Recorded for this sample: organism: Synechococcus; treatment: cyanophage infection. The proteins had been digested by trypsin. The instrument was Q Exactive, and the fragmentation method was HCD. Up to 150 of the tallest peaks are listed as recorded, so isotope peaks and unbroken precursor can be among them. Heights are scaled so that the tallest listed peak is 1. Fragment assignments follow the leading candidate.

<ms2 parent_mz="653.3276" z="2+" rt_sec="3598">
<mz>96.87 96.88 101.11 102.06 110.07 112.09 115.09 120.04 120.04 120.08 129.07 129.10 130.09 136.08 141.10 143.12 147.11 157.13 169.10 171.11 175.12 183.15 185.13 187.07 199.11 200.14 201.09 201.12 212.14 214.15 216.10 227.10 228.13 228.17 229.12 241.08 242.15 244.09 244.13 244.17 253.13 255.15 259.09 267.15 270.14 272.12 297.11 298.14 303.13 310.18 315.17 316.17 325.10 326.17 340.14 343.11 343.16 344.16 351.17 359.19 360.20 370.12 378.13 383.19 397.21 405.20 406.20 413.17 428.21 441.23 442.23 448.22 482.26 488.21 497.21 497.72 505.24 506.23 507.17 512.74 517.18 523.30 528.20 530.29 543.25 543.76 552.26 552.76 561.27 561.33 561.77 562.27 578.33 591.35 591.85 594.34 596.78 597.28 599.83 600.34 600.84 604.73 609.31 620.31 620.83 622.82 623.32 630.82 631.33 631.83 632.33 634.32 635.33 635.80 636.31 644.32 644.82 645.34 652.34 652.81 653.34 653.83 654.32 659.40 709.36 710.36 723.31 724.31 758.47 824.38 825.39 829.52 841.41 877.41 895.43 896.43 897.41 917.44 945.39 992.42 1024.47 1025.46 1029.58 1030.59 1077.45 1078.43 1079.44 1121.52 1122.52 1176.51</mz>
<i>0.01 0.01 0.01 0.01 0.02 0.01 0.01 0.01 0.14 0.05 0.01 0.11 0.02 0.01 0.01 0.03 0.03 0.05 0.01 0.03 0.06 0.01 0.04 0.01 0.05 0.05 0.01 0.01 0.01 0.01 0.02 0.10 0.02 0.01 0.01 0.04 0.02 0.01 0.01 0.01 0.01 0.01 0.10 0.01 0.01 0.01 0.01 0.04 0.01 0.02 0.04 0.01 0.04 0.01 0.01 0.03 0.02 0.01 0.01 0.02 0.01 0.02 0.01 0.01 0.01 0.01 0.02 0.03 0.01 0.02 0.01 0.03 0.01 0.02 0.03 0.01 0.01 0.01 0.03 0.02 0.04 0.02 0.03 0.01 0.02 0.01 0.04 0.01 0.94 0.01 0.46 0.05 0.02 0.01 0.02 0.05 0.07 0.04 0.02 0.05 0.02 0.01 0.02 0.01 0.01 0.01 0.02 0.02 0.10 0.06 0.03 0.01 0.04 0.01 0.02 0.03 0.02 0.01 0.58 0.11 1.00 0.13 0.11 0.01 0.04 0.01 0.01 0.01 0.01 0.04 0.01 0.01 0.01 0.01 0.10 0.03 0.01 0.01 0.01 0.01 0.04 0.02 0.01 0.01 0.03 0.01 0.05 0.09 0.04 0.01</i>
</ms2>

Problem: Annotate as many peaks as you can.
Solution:
- y1, 147.11
- y4, 523.30
- y5, 594.34
- y6, 709.36
- y7, 824.38
- y8, 895.43
- y8 2+, 448.22
- y9, 1024.47
- y9 2+, 512.74
- y10, 1121.52
- y10 2+, 561.27
- y11 2+, 596.78
- b2, 185.13
- b5, 482.26
- y1-H2O, 129.10
- y1-NH3, 130.09
- y8-H2O, 877.41
- y10-H2O 2+, 552.26
- a2, 157.13
- parent-H2O 2+, 644.32
- internal AG, 129.07
- internal AP-CO, 141.10
- internal AP, 169.10
- internal AD, 187.07
- internal PE-CO, 199.11
- internal EA, 201.09
- internal PE, 227.10
- internal DAG, 244.09
- internal APE, 298.14
- internal PEAD, 413.17
- imm(K), 101.11
- imm(E), 102.06
- imm(R-NH3), 112.09
- imm(Y), 136.08
- y10-H2O 2+ isotope, 552.76
- y10 2+ isotope, 561.77
- y10 2+ 2nd isotope, 562.27
- y11 2+ isotope, 597.28
- parent-H2O 2+ isotope, 644.82
- y6 isotope, 710.36
- y7 isotope, 825.39
- y8 isotope, 896.43
- y9 isotope, 1025.46
- y10 isotope, 1122.52

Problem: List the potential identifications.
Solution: LAPEADDAGYRK (99%)

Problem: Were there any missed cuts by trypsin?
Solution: Missed cleavage count: 1; located after R11.